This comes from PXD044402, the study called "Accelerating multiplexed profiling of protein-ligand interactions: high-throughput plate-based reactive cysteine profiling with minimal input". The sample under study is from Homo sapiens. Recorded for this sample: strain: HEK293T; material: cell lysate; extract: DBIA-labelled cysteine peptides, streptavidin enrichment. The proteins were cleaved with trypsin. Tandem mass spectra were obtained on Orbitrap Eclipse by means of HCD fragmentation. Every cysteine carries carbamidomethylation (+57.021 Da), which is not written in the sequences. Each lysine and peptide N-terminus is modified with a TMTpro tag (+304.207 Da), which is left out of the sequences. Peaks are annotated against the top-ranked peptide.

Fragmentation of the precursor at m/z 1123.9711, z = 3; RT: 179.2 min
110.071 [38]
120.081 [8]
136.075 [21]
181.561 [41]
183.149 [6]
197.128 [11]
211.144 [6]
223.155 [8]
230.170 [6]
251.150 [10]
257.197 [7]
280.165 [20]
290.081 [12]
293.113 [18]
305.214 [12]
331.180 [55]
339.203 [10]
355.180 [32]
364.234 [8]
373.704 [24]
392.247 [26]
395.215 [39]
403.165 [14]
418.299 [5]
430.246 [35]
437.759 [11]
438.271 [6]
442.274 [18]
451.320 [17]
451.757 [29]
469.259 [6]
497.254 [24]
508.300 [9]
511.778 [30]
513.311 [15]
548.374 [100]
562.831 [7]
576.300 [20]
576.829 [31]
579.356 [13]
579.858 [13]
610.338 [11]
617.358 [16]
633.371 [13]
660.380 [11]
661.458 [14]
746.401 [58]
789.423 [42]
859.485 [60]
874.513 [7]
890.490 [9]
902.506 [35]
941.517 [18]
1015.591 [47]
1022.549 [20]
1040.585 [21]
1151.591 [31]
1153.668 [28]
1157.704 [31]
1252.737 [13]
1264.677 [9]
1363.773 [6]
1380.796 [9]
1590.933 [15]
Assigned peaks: 110.071 is immonium H, 120.081 is immonium F, 305.214 is cleaved tag, 339.203 is int. PLQ, 364.234 is int. IIH, 395.215 is b4^2+, 438.271 is int. PLQV, 442.274 is b1, 451.757 is b5^2+, 508.300 is b6^2+, 513.311 is b2, 576.829 is b7^2+, 633.371 is b8^2+, 660.380 is b3, 789.423 is b4, 874.513 is a5, 890.490 is b13^2+, 902.506 is b5, 941.517 is y9, 1015.591 is b6, 1040.585 is y10, 1153.668 is y11, 1252.737 is y12, 1363.773 is y13-NH3, 1380.796 is y13, 1590.933 is y15
Call: HAFEIIHLLTGENPLQVLVNAIINSGPR
Confidence: 99%
Modified residues: only the fixed ones; Chemical formula: C147[13C]7H250N40[15N]2O42; Monoisotopic mass: 3368.8893 Da; Error: +0.6 ppm; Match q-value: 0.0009; Residues the ladder does not order: L9-N13, P14-L15, N20-R28